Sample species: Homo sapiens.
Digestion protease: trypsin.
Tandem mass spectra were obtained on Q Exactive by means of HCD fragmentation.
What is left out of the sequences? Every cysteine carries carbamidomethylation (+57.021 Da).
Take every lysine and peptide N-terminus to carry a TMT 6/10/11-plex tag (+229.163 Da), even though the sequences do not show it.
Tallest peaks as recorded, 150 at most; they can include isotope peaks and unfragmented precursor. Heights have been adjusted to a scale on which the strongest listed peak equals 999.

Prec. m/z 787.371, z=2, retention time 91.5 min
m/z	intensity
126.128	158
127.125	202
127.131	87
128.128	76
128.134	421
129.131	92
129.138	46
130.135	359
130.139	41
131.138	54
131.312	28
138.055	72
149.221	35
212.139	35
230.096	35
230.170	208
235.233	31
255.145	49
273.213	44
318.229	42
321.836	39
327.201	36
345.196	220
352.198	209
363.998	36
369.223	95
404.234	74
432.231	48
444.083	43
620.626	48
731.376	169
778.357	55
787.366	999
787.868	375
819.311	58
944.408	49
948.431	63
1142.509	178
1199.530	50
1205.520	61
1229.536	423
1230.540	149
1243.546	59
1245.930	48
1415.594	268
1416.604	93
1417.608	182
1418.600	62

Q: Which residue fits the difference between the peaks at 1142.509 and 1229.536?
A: That is a gap of 87.027, so it matches serine (S) (residue mass 87.032).

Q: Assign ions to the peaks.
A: 126.128 = reporter ion, 127.125 = reporter ion, 127.131 = reporter ion, 128.128 = reporter ion, 128.134 = reporter ion, 129.131 = reporter ion, 129.138 = reporter ion, 130.135 = reporter ion, 130.139 = reporter ion, 131.138 = reporter ion, 230.170 = cleaved tag, 255.145 = y2-NH3+, 345.196 = b1+, 352.198 = y3-NH3+, 369.223 = y3+, 404.234 = a2+, 432.231 = b2+, 731.376 = b5+, 778.357 = precursor-H2O++, 787.366 = precursor++, 787.868 = precursor++ iso1, 944.408 = y8+, 948.431 = b7+, 1142.509 = y10+, 1205.520 = b9+, 1229.536 = y11+, 1230.540 = y11+ iso1

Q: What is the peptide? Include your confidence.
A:
1) DSPTTCGPCPPR, 99%

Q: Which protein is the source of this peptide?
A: Tumor necrosis factor receptor superfamily member 6B (TNFRSF6B, O95407), residues 65 to 76.

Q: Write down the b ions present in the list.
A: b1, b2, b5, b7 and b9.

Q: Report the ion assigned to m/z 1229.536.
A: m/z 1229.536: y11+, the last 11 residues (SPTTCGPCPPR), charge 1+.